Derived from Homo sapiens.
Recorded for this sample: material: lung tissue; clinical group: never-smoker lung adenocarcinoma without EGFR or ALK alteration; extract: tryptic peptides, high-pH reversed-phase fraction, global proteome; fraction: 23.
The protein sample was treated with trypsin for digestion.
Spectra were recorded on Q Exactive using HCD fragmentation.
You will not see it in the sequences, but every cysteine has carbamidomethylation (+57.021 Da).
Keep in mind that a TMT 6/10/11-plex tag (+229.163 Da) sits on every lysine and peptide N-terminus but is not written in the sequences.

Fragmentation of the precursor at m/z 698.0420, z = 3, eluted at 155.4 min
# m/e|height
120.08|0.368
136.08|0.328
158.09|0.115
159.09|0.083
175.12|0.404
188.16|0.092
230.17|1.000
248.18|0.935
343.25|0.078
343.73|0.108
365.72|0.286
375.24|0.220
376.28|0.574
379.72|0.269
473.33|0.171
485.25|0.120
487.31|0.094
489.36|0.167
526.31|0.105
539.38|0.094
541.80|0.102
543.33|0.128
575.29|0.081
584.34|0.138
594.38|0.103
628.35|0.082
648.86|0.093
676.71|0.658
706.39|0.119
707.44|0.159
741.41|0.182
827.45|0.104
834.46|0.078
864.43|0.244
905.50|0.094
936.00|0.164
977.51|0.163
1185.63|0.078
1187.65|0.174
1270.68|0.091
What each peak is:
158.09	y1-NH3
175.12	y1
230.17	cleaved tag
375.24	y3
379.72	b5 2+
487.31	b3
676.71	prec-CH4SO 3+
741.41	b5-NH3
864.43	y7
977.51	y8
1187.65	y10
1270.68	y11-CH4SO
Shortlist:
1. SGLRDM(+15.99)PLLSCLESLR, probability 90%
Mods: oxidation on M6
Formula: C85[13C]4H155N24[15N]O28S2
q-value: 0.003
Source protein: Protein diaphanous homolog 1 (DIAPH1, O60610)
Residues: 154-169
Protein's organism: Homo sapiens
Order not fixed by the main ion series: S1-L3, R4-D5, P7-L8, S10-E13, S14-L15